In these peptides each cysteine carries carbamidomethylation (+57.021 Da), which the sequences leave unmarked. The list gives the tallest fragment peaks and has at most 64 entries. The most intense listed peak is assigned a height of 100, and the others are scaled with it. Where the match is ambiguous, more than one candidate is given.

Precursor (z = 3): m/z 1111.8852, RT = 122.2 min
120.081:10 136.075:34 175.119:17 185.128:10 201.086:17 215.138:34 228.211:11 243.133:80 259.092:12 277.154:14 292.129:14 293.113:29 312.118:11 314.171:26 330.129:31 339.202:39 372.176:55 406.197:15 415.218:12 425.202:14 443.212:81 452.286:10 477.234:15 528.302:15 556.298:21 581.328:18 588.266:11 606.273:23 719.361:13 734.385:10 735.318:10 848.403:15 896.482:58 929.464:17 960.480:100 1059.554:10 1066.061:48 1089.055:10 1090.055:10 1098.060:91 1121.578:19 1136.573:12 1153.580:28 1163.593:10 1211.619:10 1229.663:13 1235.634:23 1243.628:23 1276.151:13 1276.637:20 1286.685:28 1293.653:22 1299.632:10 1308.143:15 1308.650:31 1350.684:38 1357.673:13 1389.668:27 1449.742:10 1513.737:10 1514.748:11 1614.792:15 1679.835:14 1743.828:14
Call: LEEALYEYQPLQIETYGPHVPELEM[Oxidation]LGR
Confidence: very high, 99%
Modified residues: oxidation on M25
Chemical formula: C151H229N35O48S
Calculated mass: 3332.6275 Da
Intensity explained: 90%
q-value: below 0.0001
Protein: CDK-activating kinase assembly factor MAT1 (MNAT1, P51948)
Position in protein: 241-268
Protein's organism: Homo sapiens
Assignments:
120.081 10 ?
136.075 34 immonium Y
175.119 17 y1
185.128 10 int. AL
201.086 17 int. EA
215.138 34 a2
228.211 11 ?
243.133 80 b2
259.092 12 int. EE
277.154 14 int. LY
292.129 14 int. YQ
293.113 29 int. YE
312.118 11 int. EEA-H2O
314.171 26 int. EAL
330.129 31 int. EEA
339.202 39 int. QPL
372.176 55 b3
406.197 15 int. LYE
415.218 12 a4
425.202 14 b4-H2O
443.212 81 b4
452.286 10 int. PLQI
477.234 15 int. EALY
528.302 15 a5
556.298 21 b5
581.328 18 int. PLQIE
588.266 11 ?
606.273 23 ?
719.361 13 b6
734.385 10 y6
735.318 10 ?
848.403 15 b7
896.482 58 y8-CH4SO
929.464 17 ?
960.480 100 y8
1059.554 10 y9
1066.061 48 y19-CH4SO²⁺
1089.055 10 y19-H2O²⁺
1090.055 10 ?
1098.060 91 y19²⁺
1121.578 19 ?
1136.573 12 ?
1153.580 28 y20-NH3²⁺
1163.593 10 ?
1211.619 10 y21-CH4SO²⁺
1229.663 13 y11-CH4SO
1235.634 23 ?
1243.628 23 y21²⁺
1276.151 13 y22-CH4SO²⁺
1276.637 20 y11-NH3
1286.685 28 y12-CH4SO
1293.653 22 y11
1299.632 10 y22-NH3²⁺
1308.143 15 y22²⁺
1308.650 31 y22²⁺+i
1350.684 38 y12
1357.673 13 y23-CH4SO²⁺
1389.668 27 y23²⁺
1449.742 10 y13-CH4SO
1513.737 10 y13
1514.748 11 y13+i
1614.792 15 y14
1679.835 14 y15-CH4SO
1743.828 14 y15

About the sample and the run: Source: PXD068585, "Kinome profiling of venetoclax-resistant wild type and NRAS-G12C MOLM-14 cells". This sample is of Homo sapiens origin. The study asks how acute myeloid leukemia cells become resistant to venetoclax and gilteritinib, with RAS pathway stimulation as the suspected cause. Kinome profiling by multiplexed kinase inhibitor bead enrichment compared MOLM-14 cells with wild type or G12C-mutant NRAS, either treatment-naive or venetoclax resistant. Sample conditions: strain: MOLM-14; material: cells; genotype: NRAS G12C; extract: multiplexed kinase inhibitor bead enrichment. The proteins underwent trypsin digestion. Tandem mass spectra were obtained on Q Exactive HF by means of HCD fragmentation.